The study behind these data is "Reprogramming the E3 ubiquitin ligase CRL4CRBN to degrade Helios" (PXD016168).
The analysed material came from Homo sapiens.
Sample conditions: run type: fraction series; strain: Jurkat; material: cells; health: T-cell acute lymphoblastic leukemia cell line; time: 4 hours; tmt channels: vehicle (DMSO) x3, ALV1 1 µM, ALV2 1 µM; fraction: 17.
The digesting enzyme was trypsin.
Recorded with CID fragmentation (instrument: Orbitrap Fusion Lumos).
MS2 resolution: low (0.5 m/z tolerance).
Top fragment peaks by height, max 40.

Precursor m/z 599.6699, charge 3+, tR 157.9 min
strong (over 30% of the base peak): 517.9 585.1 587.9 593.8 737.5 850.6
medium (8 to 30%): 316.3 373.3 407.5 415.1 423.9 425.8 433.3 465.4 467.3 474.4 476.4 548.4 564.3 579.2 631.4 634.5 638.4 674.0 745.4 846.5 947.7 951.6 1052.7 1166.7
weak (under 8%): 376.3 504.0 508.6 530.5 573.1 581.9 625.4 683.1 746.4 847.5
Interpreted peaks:
316.3 → y4++
373.3 → y5++
376.3 → y1+
423.9 → y6++
433.3 → y2+
465.4 → y7-H2O++
467.3 → b6-H2O++
474.4 → y7++
476.4 → b6++
517.9 → b7-H2O++
548.4 → y3+
593.8 → precursor-H2O+++
625.4 → b9++
631.4 → y4+
638.4 → b3+
674.0 → b10-H2O++
683.1 → b10++
737.5 → b4+
745.4 → y5+
746.4 → y5+ isotope
846.5 → y6+
847.5 → y6+ isotope
850.6 → b5+
947.7 → y7+
951.6 → b6+
1052.7 → b7+
1166.7 → b8+
Best hit: [TMT6plex]-FFNVLTTNT[Dehydrated]DGK[TMT6plex] - 70%; alternatively [TMT6plex]-FFNVLTTNTD[Dehydrated]GK[TMT6plex] - 15%
The doubt is over which residue is modified.